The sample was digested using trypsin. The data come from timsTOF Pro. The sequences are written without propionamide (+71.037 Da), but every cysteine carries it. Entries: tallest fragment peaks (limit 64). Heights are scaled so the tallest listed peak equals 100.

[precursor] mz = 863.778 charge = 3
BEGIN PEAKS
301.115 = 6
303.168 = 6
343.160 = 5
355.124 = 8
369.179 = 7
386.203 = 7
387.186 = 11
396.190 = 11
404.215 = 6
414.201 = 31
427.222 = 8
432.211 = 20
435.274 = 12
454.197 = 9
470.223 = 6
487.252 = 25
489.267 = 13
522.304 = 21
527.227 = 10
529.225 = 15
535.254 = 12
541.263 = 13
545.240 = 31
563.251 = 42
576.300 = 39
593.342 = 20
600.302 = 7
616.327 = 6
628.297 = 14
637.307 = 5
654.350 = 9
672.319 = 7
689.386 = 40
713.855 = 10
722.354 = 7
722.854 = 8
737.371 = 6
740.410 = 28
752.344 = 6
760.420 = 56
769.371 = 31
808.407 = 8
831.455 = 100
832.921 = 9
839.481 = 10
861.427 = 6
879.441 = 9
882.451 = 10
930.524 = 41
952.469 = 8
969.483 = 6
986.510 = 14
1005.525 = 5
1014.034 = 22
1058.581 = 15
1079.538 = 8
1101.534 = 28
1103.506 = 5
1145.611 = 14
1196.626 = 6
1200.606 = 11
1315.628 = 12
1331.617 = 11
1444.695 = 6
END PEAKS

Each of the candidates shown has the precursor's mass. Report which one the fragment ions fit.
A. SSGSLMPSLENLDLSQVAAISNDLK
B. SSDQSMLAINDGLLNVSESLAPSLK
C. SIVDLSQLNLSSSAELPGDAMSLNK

Answer: A
How many b and y ions does each candidate match? 14 for A, 0 for B and 0 for C.

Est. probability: 99%
Fragment assignments: {"831.46": "y8", "760.42": "y7", "563.25": "b6", "930.52": "y9", "689.39": "y6", "576.30": "y5", "414.20": "b5-H2O", "545.24": "b6-H2O", "1014.03": "y19++", "432.21": "b5", "1058.58": "y10", "1145.61": "y11", "541.26": "internal PSLEN", "489.27": "y4", "535.25": "a6", "1331.62": "b13", "654.35": "internal PSLENL", "427.22": "internal PSLE", "386.20": "internal SQVA", "301.12": "b4-H2O", "404.22": "a5", "1444.70": "b14", "1005.53": "y19-NH3++", "343.16": "internal NLD", "1103.51": "b11"}